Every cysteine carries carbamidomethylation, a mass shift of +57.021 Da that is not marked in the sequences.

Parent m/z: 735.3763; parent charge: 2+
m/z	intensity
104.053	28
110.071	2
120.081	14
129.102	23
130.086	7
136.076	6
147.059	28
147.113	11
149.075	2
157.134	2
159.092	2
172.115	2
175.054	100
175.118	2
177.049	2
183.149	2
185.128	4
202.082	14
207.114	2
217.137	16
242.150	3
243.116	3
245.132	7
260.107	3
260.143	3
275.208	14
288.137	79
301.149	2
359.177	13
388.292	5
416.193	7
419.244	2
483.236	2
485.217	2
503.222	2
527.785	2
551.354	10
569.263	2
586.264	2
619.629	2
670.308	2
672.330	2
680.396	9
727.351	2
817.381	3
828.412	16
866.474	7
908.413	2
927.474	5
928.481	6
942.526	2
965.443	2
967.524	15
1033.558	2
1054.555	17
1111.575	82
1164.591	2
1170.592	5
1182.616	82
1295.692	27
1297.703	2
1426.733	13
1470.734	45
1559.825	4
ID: [Carbamyl]-MLAGSTWEYLKK
Assignment confidence: highly likely, 85%
Alternative assignments: anything else (less likely, 15%)
Chemical formula: C67H104N16O19S
Theoretical neutral mass: 1468.7384 Da
Bond coverage: 11 of 11
Organism: Nematostella vectensis
Observed mass: 1468.738 Da
Order taken from the database: none
Peak labels:
  175.054 b1
  1111.575 y9
  1182.616 y10
  288.137 b2
  147.059 a1
  104.053 immonium M
  1295.692 y11
  129.102 y1-H2O
  1054.555 y8
  967.524 y7
  275.208 y2
  359.177 b3
  147.113 y1
  551.354 y4
  680.396 y5
  866.474 y6
  130.086 y1-NH3
  416.193 b4
  136.076 immonium Y
  388.292 y3
  185.128 internal LA
  242.150 internal LAG
  260.143 a2
  159.092 immonium W
  527.785 y8^2
  157.134 internal LA-CO
  1164.591 y10-H2O
  586.264 b6-H2O
  485.217 b5-H2O
  503.222 b5

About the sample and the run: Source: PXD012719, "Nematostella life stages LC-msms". Derived from Nematostella vectensis. Peptides were produced with trypsin as the protease. Instrument | Q Exactive. Processing: isotope clusters collapsed and converted to charge 1; other peaks left as measured.